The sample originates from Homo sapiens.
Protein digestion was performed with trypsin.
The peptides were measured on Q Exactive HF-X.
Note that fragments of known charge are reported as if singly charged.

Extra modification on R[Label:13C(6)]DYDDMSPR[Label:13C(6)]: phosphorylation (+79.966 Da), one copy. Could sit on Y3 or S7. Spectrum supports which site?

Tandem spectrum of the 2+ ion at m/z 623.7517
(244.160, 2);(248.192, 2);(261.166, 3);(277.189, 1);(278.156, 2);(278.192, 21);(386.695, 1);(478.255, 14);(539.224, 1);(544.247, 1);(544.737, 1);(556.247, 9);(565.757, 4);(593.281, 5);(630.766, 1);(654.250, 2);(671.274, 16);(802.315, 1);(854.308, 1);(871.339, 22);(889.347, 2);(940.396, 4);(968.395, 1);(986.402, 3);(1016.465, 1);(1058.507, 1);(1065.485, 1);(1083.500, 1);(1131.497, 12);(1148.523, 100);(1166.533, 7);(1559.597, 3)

S7 carries the modification: R[Label:13C(6)]DYDDMS[Phospho]PR[Label:13C(6)]. The ions b(4) at 556.247, b(5) at 671.274 and b(6) at 802.315 fit S7 and not Y3.

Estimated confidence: very strong
Peak annotations: 261.166 (y(2)-17), 278.156 (b(2)), 278.192 (y(2)), 478.255 (y(4)-98), 539.224 (b(4)-17), 556.247 (b(4)), 593.281 (y(5)-98), 654.250 (b(5)-17), 671.274 (b(5)), 802.315 (b(6)), 871.339 (b(7)-98), 968.395 (b(8)-98), 986.402 (y(8)-98)